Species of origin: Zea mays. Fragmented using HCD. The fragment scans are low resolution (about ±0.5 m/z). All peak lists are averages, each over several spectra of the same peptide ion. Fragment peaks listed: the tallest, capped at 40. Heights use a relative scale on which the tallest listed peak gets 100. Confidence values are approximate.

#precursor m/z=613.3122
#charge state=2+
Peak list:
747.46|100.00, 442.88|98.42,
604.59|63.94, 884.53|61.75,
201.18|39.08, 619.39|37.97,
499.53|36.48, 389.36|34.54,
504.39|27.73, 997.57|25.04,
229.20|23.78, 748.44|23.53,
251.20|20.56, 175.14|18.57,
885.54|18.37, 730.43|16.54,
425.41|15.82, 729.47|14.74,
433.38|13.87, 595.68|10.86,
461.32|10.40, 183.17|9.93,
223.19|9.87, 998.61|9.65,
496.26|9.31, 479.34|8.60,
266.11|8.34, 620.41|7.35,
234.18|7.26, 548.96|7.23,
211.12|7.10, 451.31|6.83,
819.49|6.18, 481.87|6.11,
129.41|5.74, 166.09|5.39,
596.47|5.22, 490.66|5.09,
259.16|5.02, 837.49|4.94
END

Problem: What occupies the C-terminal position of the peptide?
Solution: R, that is, arginine.

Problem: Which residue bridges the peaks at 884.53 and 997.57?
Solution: The spacing of 113.04 matches leucine or isoleucine (L/I), whose residue mass is 113.08.

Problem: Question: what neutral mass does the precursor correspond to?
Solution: 1224.610 Da. Working: subtract the proton mass 1.00728 from the m/z, then multiply by 2.

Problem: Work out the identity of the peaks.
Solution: y1 (175.14); y3 (389.36); y4 (504.39); y5 (619.39); y6 (747.46); y7 (884.53); y7++ (442.88); y8 (997.57); y8++ (499.53); y9++ (548.96); b2 (229.20); b4 (479.34); b7 (837.49); y2-NH3 (259.16); y6-H2O (729.47); y6-NH3 (730.43); b2-H2O (211.12); b4-H2O (461.32); b7-H2O (819.49); a2 (201.18); a4 (451.31); p-H2O++ (604.59); y5 iso1 (620.41); y6 iso1 (748.44); y7 iso1 (885.54); y8 iso1 (998.61)

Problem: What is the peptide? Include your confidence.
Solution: EVLHQDDLTR
Certainty: 99%

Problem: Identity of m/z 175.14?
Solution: The peak at m/z 175.14 is y1: the last residue (R), charge 1+.